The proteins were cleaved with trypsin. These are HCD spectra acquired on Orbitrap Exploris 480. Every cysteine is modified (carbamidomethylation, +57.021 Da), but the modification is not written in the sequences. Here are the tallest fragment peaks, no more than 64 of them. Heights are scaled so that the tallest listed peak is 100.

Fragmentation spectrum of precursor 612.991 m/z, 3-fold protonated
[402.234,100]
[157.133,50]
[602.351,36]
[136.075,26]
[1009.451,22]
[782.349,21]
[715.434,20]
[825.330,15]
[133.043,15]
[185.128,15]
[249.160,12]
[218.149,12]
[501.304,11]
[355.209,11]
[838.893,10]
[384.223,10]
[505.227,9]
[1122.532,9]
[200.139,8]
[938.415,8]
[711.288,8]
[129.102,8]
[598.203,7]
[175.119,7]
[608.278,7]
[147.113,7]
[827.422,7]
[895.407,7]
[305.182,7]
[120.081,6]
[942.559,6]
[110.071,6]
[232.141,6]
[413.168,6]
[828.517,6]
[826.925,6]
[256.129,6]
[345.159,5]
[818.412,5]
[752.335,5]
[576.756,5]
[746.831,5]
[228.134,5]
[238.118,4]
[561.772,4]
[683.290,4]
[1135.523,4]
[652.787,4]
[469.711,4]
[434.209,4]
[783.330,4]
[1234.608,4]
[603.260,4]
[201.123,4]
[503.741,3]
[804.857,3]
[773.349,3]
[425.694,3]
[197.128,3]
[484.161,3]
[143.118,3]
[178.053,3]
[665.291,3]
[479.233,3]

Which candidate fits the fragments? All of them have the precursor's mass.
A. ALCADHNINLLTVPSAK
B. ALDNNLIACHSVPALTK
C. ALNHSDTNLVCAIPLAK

A: ALCADHNINLLTVPSAK.

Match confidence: 99%
Assigned peaks: [(402.234, "y4"), (157.133, "a2"), (602.351, "y6"), (1009.451, "b9"), (715.434, "y7"), (133.043, "imm C(cam)"), (185.128, "b2"), (218.149, "y2"), (501.304, "y5"), (384.223, "y4-H2O"), (505.227, "b9 2+"), (1122.532, "b10"), (200.139, "y2-H2O"), (129.102, "y1-H2O"), (147.113, "y1"), (827.422, "y15 2+ 13C"), (895.407, "b8"), (305.182, "y3"), (942.559, "y9"), (110.071, "imm H"), (828.517, "y8"), (826.925, "y15 2+"), (256.129, "internal PSA"), (345.159, "b3"), (818.412, "y15-NH3 2+"), (228.134, "internal NI"), (238.118, "internal PSA-H2O"), (561.772, "b10 2+"), (201.123, "y2-NH3"), (197.128, "internal VP"), (484.161, "internal CADH"), (479.233, "internal HNIN")]